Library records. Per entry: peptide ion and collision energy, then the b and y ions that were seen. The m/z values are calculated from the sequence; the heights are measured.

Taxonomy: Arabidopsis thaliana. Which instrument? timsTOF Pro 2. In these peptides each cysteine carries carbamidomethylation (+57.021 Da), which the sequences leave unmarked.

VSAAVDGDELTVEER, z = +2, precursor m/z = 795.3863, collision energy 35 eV
1332.6278 : 57 "y12" / 1261.5907 : 29 "y11" / 1162.5222 : 41 "y10" /
1047.4952 : 16 "y9" / 875.4469 : 30 "y7" / 746.4043 : 22 "y6" /
633.3203 : 52 "y5" / 543.2773 : 46 "b6" / 532.2725 : 14 "y4" /
433.2041 : 52 "y3" / 428.2504 : 43 "b5" / 329.1819 : 100 "b4" /
304.1616 : 42 "y2" / 258.1448 : 54 "b3"

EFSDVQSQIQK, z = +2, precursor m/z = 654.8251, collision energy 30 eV
1032.5320 : 30 "y9" / 945.5000 : 68 "y8" / 830.4730 : 70 "y7" /
731.4046 : 100 "y6" / 603.3461 : 76 "y5" / 388.2554 : 58 "y3" /
277.1183 : 76 "b2"

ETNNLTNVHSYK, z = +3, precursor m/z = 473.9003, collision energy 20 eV
848.4261 : 51 "y7" / 747.3784 : 40 "y6" / 645.8255 : 49 "y11 2+" /
633.3355 : 94 "y5" / 595.3016 : 70 "y10 2+" / 538.2802 : 65 "y9 2+" /
534.2671 : 74 "y4" / 481.2587 : 59 "y8 2+" / 424.7167 : 100 "y7 2+" /
397.2082 : 56 "y3" / 310.1761 : 47 "y2"

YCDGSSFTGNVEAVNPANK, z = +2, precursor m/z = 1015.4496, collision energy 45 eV
1188.4626 : 30 "b11" / 1112.5695 : 32 "y11" / 1089.3942 : 75 "b10" /
1055.5480 : 75 "y10" / 975.3513 : 82 "b9" / 941.5051 : 61 "y9" /
842.4366 : 79 "y8" / 713.3940 : 75 "y7" / 543.2885 : 100 "y5" /
429.2456 : 28 "y4" / 332.1928 : 67 "y3" / 324.1013 : 70 "b2"

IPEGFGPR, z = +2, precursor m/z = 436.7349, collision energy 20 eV
759.3784 : 100 "y7" / 662.3256 : 54 "y6" / 533.2831 : 78 "y5" /
476.2616 : 71 "y4" / 329.1932 : 91 "y3"

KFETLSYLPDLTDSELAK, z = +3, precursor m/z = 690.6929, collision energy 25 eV
1194.6041 : 14 "b10" / 1088.5470 : 41 "y10" / 991.4942 : 35 "y9" /
982.5244 : 39 "b8" / 876.4673 : 43 "y8" / 869.4404 : 41 "b7" /
763.3832 : 76 "y7" / 706.3770 : 47 "b6" / 682.8508 : 39 "y12 2+" /
662.3356 : 20 "y6" / 601.3192 : 81 "y11 2+" / 547.3086 : 39 "y5" /
544.7772 : 78 "y10 2+" / 491.7658 : 100 "b8 2+" / 438.7373 : 48 "y8 2+" /
405.2133 : 22 "b3"

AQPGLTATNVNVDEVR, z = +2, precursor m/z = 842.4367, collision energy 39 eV
1484.7704 : 23 "y14" / 1387.7175 : 43 "y13" / 1330.6962 : 66 "y12" /
1217.6121 : 14 "y11" / 1116.5643 : 63 "y10" / 1045.5272 : 43 "y9" /
944.4796 : 62 "y8" / 830.4366 : 65 "y7" / 740.3937 : 82 "b8" /
731.3682 : 69 "y6" / 639.3461 : 57 "b7" / 617.3253 : 89 "y5" /
518.2569 : 51 "y4" / 467.2613 : 57 "b5" / 403.2299 : 100 "y3"

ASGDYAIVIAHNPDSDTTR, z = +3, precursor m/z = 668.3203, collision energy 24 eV
1325.6444 : 14 "y12" / 1042.4548 : 32 "y9" / 966.4583 : 80 "y18 2+" /
922.9423 : 44 "y17 2+" / 905.3959 : 30 "y8" / 894.4316 : 54 "y16 2+" /
836.9181 : 100 "y15 2+" / 791.3530 : 31 "y7" / 777.3777 : 34 "b8" /
755.3864 : 57 "y14 2+" / 719.8679 : 54 "y13 2+" / 678.3093 : 42 "b7" /
663.3259 : 83 "y12 2+" / 613.7916 : 50 "y11 2+" / 606.8040 : 59 "b12 2+" /
579.2733 : 64 "y5" / 565.2253 : 64 "b6" / 557.2496 : 71 "y10 2+" /
494.1881 : 27 "b5" / 492.2412 : 44 "y4" / 331.1248 : 47 "b4"

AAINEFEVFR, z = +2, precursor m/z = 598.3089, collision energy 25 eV
1053.5364 : 57 "y8" / 940.4523 : 100 "y7" / 826.4094 : 80 "y6" /
697.3668 : 79 "y5" / 550.2984 : 49 "y4" / 499.2511 : 11 "b5" /
322.1874 : 91 "y2"